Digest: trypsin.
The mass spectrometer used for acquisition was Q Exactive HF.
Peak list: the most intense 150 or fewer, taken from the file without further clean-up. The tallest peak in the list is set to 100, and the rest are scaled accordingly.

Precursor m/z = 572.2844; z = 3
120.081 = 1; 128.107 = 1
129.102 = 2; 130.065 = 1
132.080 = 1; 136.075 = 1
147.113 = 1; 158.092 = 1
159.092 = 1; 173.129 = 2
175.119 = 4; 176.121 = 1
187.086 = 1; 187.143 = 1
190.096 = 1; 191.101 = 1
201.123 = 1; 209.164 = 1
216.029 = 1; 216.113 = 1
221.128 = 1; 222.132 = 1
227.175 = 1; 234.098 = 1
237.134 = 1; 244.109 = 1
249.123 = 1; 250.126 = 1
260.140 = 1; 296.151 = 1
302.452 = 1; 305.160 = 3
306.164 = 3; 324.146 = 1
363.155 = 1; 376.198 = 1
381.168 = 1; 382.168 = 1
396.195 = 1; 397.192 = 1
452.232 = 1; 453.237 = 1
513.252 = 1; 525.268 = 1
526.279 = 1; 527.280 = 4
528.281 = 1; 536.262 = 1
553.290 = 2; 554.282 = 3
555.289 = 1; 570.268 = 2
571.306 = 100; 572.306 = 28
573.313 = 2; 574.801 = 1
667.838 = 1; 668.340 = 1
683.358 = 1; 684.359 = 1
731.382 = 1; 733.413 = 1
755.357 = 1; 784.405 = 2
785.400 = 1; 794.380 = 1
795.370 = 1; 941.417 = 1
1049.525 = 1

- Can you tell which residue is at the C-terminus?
  Arginine (R).

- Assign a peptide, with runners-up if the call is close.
  GWHWVGAHTLGHNSR
Est. probability: 99%

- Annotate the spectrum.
  175.119 (y1) | 376.198 (y3) | 513.252 (y4) | 570.268 (y5) | 683.358 (y6) | 784.405 (y7) | 1049.525 (y10) | 525.268 (y10(2+)) | 574.801 (y11(2+)) | 667.838 (y12(2+)) | 244.109 (b2) | 381.168 (b3) | 794.380 (b7) | 158.092 (y1-NH3) | 452.232 (y8-H2O(2+)) | 363.155 (b3-H2O) | 216.113 (a2) | 159.092 (Imm-W) | 176.121 (y1 isotope) | 382.168 (b3 isotope) | 668.340 (y12(2+) isotope) | 684.359 (y6 isotope)